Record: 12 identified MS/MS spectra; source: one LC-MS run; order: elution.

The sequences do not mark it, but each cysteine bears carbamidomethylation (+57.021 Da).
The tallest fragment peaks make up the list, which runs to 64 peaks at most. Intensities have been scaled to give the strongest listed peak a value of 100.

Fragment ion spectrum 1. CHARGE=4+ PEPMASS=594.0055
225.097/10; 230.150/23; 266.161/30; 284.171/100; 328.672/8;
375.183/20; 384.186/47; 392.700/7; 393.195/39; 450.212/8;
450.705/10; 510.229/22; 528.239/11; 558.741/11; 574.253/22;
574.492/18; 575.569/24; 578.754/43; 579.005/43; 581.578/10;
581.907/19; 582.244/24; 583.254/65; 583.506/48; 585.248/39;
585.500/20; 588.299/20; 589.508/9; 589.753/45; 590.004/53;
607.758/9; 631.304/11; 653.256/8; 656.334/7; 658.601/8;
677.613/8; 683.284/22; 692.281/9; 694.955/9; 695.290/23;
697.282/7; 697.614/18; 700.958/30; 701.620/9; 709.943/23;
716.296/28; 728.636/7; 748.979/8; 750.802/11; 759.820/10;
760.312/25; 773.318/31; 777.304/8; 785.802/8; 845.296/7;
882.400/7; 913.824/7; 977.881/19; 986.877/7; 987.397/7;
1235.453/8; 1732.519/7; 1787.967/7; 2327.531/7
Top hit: [+43.0058]-TKKDDSHSAEDSEDEKEDHK
Probability: 99%
Assignments:
ion	m/z
y2-18	266.161
y2	284.171
y5(2+)	328.672
y6-18(2+)	384.186
y6(2+)	393.195
y7(2+)	450.705
y4-18	510.229
y4	528.239
y9(2+)	558.741
y15(3+)	581.578
y15(3+) M+1	581.907
y15(3+) M+2	582.244
parent-18(4+)	589.508
parent-17(4+)	589.753
parent-17(4+) M+1	590.004
b5	631.304
y5	656.334
b18(3+)	697.282
b18(3+) M+1	697.614
y18(3+)	700.958
y12(2+)	716.296
y13-18(2+)	750.802
y13(2+)	759.820
y7-18	882.400
y17-18(2+)	977.881
y17(2+)	986.877

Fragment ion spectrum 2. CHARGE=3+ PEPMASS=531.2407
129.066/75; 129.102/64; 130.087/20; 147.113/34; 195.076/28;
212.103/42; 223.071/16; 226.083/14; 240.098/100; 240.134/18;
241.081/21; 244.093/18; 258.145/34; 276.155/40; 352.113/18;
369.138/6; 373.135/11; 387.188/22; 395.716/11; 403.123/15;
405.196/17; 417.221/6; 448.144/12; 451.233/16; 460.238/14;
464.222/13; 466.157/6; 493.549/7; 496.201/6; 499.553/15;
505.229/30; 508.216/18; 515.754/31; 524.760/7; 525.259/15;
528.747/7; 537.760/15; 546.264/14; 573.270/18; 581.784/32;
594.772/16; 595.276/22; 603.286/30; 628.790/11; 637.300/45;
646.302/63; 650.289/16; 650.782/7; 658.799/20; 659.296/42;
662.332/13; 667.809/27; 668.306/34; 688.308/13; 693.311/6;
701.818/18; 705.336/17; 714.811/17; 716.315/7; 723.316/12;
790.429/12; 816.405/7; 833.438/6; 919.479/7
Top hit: [+43.0058]-EQENEEKEKEEK
Probability: 99%
Assignments:
ion	m/z
y1-18	129.102
y1-17	130.087
y1	147.113
y2-18	258.145
y2	276.155
internal-ENE	373.135
y3-18	387.188
y6(2+)	395.716
y3	405.196
y7-18(2+)	451.233
y7(2+)	460.238
y8-18(2+)	515.754
y8(2+)	524.760
y9-17(2+)	573.270
y9(2+)	581.784
y10-18(2+)	637.300
y10(2+)	646.302
y5	662.332
y11-17(2+)	701.818
y6	790.429
y7	919.479

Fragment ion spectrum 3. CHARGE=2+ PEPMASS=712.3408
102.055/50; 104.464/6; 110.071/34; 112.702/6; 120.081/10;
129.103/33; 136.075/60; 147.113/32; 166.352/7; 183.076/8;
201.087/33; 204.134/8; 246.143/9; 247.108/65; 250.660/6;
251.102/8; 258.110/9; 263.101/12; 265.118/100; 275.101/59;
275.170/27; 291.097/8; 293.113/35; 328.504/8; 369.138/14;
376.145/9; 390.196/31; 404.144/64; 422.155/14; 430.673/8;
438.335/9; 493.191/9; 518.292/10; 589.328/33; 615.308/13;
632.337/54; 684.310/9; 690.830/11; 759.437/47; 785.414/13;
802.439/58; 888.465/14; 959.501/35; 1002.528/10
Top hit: EYEAEGIAK[+43.0058]DGAK
Probability: 90%
Other possibilities: [+43.0058]-EYEAEGIAKDGAK (5%)
These differ only in where the modification sits.
Assignments, assuming the first:
ion	m/z
a1	102.055
y1-18	129.103
imm Y	136.075
y1	147.113
internal-EA-18	183.076
internal-EA	201.087
internal-AEG	258.110
a2	265.118
b2-18	275.101
y3	275.170
b2	293.113
y4	390.196
b3-18	404.144
b3	422.155
b4	493.191
y6-17	615.308
y6	632.337
y8-17	785.414
y8	802.439
y10	1002.528

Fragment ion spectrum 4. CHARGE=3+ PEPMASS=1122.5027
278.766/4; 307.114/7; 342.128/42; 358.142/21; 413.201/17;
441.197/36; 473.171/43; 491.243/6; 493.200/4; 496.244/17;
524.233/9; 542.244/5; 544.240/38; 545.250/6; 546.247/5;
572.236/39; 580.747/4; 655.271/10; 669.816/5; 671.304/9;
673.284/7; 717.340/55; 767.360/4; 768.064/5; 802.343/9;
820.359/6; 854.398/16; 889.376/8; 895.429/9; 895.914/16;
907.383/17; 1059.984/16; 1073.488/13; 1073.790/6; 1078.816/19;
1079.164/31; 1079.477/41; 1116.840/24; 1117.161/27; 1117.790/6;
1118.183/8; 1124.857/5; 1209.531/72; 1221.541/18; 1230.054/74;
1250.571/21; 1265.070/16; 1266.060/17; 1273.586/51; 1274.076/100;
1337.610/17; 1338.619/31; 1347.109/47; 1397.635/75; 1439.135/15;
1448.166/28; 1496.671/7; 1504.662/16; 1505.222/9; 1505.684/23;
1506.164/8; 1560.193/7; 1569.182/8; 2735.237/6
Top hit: MPEDVTFSPQDETQTANHKPEEHPEENTK
Probability: 90%
Assignments:
ion	m/z
internal-PED	342.128
b3	358.142
internal-PEDV	441.197
b4	473.171
y4	491.243
internal-PEEH	493.200
internal-PEDVT	542.244
a5	544.240
b5	572.236
b6-18	655.271
b6	673.284
y6	717.340
b7-18	802.343
b7	820.359
y7	854.398
b8-18	889.376
b8	907.383
y18(2+)	1059.984
y28(3+)	1078.816
y10	1209.531
y21-17(2+)	1221.541
y21(2+)	1230.054
y22-17(2+)	1265.070
y22(2+)	1273.586
y11	1337.610
y23(2+)	1347.109
y24(2+)	1397.635
y26(2+)	1504.662
y27-18(2+)	1560.193
y27(2+)	1569.182

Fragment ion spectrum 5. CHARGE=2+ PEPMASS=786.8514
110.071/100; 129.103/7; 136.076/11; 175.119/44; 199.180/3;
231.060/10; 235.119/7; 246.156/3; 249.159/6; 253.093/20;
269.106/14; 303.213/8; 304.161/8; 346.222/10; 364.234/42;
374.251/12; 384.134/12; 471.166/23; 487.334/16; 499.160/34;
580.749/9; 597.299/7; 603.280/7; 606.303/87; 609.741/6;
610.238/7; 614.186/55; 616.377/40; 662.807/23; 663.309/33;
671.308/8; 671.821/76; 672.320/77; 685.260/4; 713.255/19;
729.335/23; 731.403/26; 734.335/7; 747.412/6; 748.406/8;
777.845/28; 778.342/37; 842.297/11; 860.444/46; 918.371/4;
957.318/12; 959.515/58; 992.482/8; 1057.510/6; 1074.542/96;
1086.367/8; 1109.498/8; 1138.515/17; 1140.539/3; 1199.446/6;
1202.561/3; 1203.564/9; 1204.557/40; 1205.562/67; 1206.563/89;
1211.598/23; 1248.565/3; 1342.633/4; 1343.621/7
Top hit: DDMHDVEDELAKR
Probability: 99%
Assignments:
ion	m/z
imm H	110.071
y1	175.119
b2	231.060
internal-HD	253.093
internal-MH	269.106
y2	303.213
y3	374.251
internal-DMH	384.134
a4	471.166
y4	487.334
b4	499.160
y10-18(2+)	597.299
y10(2+)	606.303
b5	614.186
y5	616.377
y11-17(2+)	663.309
y11(2+)	671.821
y11(2+) M+1	672.320
a6	685.260
b6	713.255
y12(2+)	729.335
y6	731.403
parent-18(2+)	777.845
parent-17(2+)	778.342
b7	842.297
y7	860.444
b8	957.318
y8	959.515
y9-17	1057.510
y9	1074.542
b9	1086.367
b10	1199.446
y10	1211.598
y11	1342.633

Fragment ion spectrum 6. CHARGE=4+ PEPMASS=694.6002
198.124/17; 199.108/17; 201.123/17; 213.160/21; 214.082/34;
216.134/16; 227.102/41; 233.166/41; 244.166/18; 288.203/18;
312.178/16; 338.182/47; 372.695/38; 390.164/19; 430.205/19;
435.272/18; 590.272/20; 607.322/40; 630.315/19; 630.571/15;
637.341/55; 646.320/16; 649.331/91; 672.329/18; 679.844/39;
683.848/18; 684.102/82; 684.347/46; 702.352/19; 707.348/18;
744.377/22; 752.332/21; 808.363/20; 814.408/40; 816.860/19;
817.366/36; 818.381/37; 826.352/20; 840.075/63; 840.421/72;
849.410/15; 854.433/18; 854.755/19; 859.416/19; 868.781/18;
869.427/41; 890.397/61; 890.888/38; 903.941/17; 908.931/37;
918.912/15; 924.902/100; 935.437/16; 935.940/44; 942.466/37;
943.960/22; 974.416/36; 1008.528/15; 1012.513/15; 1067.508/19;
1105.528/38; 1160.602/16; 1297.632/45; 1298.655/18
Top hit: [+43.0058]-KSPEYLKAGSMKDPLLDDHGDFIR
Probability: 90%
Assignments:
ion	m/z
y2	288.203
b3-18	338.182
y6(2+)	372.695
internal-PEY	390.164
y7(2+)	430.205
y3	435.272
y5	607.322
y11(2+)	649.331
y18(3+)	672.329
y6	744.377
y7	859.416
y17-17(2+)	935.437
y17(2+)	943.960
y8	974.416
y11	1297.632

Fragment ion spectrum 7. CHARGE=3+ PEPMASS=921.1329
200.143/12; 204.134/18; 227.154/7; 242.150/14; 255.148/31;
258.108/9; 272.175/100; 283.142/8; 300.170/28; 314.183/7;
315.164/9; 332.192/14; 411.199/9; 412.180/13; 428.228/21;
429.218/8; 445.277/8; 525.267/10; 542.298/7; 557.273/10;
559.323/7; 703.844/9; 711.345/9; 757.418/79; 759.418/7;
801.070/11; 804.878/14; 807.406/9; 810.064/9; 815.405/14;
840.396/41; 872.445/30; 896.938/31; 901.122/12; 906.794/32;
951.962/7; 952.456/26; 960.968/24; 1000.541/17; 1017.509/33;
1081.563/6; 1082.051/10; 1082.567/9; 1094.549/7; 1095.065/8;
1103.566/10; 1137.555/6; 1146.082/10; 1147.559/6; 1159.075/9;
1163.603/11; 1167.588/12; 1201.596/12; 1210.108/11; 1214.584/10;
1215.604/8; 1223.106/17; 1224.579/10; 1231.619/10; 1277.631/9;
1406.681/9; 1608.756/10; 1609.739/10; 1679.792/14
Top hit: WIQEK[+43.0058]LQIASDENYKDPTNLQGK
Probability: 98%
Assignments:
ion	m/z
y2	204.134
internal-IQ	242.150
internal-QE	258.108
a2	272.175
b2	300.170
y3-18	314.183
y3-17	315.164
y3	332.192
b3-17	411.199
b3	428.228
y4	445.277
y5-17	542.298
b4	557.273
y5	559.323
y12(2+)	703.844
b5-17	711.345
y7	757.418
y14(2+)	804.878
y15(2+)	840.396
y8	872.445
y16(2+)	896.938
y17-18(2+)	951.962
y17-17(2+)	952.456
y17(2+)	960.968
y9	1000.541
y18(2+)	1017.509
y19-17(2+)	1094.549
y10	1163.603
y20(2+)	1167.588
b20(2+)	1215.604
y21-17(2+)	1223.106
y21(2+)	1231.619
y12	1406.681
y14	1608.756
y15	1679.792

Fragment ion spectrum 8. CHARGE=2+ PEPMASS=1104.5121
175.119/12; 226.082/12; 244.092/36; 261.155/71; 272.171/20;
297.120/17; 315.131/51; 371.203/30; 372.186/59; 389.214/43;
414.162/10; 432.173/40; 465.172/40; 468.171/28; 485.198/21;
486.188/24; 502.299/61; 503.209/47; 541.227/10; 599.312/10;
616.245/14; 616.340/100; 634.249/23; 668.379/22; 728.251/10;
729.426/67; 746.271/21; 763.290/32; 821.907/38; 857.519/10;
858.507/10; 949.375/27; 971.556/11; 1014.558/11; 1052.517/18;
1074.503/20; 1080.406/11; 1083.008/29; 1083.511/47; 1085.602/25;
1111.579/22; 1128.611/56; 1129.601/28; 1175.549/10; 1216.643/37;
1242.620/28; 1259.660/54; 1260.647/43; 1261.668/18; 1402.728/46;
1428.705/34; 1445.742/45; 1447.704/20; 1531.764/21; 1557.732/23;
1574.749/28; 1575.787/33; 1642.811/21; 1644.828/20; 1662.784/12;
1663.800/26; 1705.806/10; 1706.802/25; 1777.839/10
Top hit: STNEAMEWMNNK[+43.0058]LNLQNK
Probability: 99%
Assignments:
ion	m/z
internal-NE-18	226.082
internal-NE	244.092
y2	261.155
internal-NEA-18	297.120
internal-NEA	315.131
y3-18	371.203
y3-17	372.186
y3	389.214
b4-18	414.162
b4	432.173
b5-18	485.198
b5-17	486.188
y4	502.299
b5	503.209
y5-17	599.312
b6-18	616.245
y5	616.340
b6	634.249
y6	729.426
b7-17	746.271
b7	763.290
b8	949.375
y8	1014.558
b9	1080.406
y9-17	1111.579
y9	1128.611
y10-17	1242.620
y10	1259.660
y11-17	1428.705
y11	1445.742
y12-17	1557.732
y12	1574.749
y13	1705.806

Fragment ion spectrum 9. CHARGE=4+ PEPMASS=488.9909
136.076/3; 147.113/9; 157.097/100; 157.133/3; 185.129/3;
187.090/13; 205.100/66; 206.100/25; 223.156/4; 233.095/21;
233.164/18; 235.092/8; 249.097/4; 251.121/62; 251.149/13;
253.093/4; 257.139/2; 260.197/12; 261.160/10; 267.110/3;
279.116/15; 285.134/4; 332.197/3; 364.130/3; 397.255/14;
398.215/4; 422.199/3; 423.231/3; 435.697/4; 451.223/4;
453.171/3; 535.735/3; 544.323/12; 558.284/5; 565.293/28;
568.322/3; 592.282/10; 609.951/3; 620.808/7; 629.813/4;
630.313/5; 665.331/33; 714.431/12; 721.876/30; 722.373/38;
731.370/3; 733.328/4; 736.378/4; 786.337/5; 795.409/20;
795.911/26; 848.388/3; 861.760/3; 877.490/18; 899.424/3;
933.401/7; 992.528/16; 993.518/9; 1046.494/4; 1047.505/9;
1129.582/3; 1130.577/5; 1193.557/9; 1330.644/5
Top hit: TMMFLAEHDYGLFHLK
Probability: 99%
Assignments:
ion	m/z
imm Y	136.076
y1	147.113
a2	205.100
b2	233.095
y2	260.197
internal-FLA	332.197
y3	397.255
internal-LFH	398.215
internal-AEHD	453.171
y4	544.323
y9(2+)	565.293
y10-18(2+)	620.808
y10(2+)	629.813
y10(2+) M+1	630.313
y11(2+)	665.331
y6	714.431
y12(2+)	721.876
y12(2+) M+1	722.373
y13(2+)	795.409
y13(2+) M+1	795.911
y7	877.490
y8	992.528
y9	1129.582

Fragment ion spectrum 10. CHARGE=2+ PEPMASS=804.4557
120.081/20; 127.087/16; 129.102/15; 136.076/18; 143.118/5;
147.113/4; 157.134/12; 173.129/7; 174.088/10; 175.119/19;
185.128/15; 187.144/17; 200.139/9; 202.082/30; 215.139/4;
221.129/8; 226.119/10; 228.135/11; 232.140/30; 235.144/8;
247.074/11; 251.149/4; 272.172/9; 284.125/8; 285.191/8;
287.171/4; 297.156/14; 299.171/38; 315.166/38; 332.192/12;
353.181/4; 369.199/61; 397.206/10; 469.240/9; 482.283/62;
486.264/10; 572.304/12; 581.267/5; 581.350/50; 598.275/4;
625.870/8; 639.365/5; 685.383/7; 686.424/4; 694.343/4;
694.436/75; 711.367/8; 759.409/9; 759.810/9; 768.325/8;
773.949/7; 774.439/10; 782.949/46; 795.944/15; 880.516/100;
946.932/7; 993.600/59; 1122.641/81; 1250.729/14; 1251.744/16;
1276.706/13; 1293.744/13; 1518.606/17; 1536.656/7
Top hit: NSLK[+43.0058]ELWLVIHGR
Probability: 90%
Other possibilities: [+43.0058]-NSLKELWLVIHGR (10%)
These differ only in where the modification sits.
Assignments, assuming the first:
ion	m/z
a2	174.088
y1	175.119
b2	202.082
y2	232.140
internal-IH	251.149
internal-LK[+43.0058]	285.191
a3	287.171
b3-18	297.156
b3	315.166
y3	369.199
b4-17	469.240
y4	482.283
b4	486.264
y5	581.350
y6	694.436
b6-17	711.367
parent-17(2+)	795.944
y7	880.516
y8	993.600
y9	1122.641
y10-17	1276.706
y10	1293.744

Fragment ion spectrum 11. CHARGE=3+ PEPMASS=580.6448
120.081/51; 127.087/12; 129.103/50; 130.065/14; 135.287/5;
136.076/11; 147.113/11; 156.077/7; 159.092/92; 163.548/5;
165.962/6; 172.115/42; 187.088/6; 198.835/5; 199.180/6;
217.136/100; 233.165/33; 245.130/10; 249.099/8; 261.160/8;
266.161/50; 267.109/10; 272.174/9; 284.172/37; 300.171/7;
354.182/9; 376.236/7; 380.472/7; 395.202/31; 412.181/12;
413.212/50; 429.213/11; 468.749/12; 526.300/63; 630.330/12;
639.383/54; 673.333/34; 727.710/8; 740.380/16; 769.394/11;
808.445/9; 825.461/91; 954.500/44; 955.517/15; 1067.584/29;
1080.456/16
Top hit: [+43.0058]-MIKEQIEWLIEHK
Probability: 99%
Assignments:
ion	m/z
y1-18	129.103
y1	147.113
imm W	159.092
internal-EH-18	249.099
y2-18	266.161
internal-EH	267.109
internal-WL-28	272.174
y2	284.172
internal-WL	300.171
y3-18	395.202
y3	413.212
internal-IEW	429.213
y7-18(2+)	468.749
y4	526.300
y5	639.383
b5	673.333
b6-17	769.394
y6-17	808.445
y6	825.461
y7	954.500
y8	1067.584

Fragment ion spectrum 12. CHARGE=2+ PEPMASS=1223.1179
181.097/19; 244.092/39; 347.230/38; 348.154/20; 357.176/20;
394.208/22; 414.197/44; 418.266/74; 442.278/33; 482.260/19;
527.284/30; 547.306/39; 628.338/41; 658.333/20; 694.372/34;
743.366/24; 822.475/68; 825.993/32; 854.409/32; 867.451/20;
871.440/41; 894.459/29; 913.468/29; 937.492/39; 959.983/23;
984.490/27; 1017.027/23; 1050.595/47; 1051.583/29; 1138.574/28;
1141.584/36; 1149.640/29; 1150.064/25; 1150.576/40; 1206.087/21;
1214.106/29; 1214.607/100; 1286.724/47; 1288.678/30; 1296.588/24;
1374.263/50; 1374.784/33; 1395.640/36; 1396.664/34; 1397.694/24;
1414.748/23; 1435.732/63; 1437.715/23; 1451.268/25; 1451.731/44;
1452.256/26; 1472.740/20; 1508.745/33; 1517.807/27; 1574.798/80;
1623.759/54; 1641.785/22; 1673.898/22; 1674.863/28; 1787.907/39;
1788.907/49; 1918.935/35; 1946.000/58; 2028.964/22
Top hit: GLNELMNVCQHVLDKFEASIK
Probability: 99%
Assignments:
ion	m/z
internal-NE	244.092
y3	347.230
internal-FEA	348.154
internal-LNE	357.176
b4	414.197
y4	418.266
b5	527.284
y5	547.306
b6	658.333
y6	694.372
y7	822.475
b8-17	854.409
b8	871.440
y15(2+)	894.459
y8	937.492
y16(2+)	959.983
y9	1050.595
y10	1149.640
b20(2+)	1150.064
parent-18(2+)	1214.106
parent-17(2+)	1214.607
y11	1286.724
b11	1296.588
b12	1395.640
y12	1414.748
b13	1508.745
y13	1574.798
b14	1623.759
y14	1673.898
y15	1787.907
y15 M+1	1788.907
y16	1918.935

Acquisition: The biological material was derived from Homo sapiens. Allele-specific transcription factor binding at colorectal cancer risk SNPs was mapped by DNA pulldown of nuclear extracts from colorectal cancer cell lines with reference or alternate allele oligonucleotides, followed by quantitative proteomics. The design compares the two alleles of each SNP, with rs1800734 studied in most depth across three cell lines. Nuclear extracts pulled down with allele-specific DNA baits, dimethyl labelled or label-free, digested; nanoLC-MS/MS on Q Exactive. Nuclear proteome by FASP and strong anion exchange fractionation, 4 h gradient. Proteolysis: trypsin. Fragmentation mode: HCD.